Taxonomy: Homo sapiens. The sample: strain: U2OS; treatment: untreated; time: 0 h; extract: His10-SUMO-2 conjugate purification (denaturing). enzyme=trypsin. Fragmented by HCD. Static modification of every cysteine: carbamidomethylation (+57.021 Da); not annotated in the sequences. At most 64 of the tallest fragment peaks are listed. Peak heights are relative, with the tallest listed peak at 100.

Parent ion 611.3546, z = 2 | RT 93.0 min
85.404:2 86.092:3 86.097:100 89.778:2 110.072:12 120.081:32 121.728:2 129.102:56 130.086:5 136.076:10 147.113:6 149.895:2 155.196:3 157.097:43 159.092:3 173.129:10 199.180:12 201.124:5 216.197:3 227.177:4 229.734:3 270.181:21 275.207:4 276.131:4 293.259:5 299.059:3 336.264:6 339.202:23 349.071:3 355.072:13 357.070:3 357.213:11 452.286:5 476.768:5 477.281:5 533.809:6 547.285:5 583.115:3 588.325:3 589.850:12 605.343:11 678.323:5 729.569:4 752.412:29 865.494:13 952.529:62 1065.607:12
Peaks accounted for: y1+ +K 147.113, y2+ +K 275.207, y4+ +AM 477.281, y5+ +Q 605.343, y6+ +F 752.412, y7+ +L 865.494, y8+ +S 952.529, y8++ 476.768, y9+ +I 1065.607, b1+ +[Carbamyl]-L 157.097, b2+ +I 270.181, b3+ +S 357.213, y1-NH3+ 130.086, b3-H2O+ 339.202, b4-H2O+ 452.286, a1+ 129.102, int(IS-CO) 173.129, int(IS) 201.124, imm. L/I 86.097, imm. F 120.081
Peptide: [Carbamyl]-LISLFQAMKK - near certain
PTMs: carbamylation on the N-terminus | Monoisotopic mass: 1220.6951 Da | Mass error: -0.4 ppm | Explained intensity: 77% | Source protein: Plectin (PLEC, Q15149) | Taxon: Homo sapiens | Residues whose order the peaks leave open: A7-M8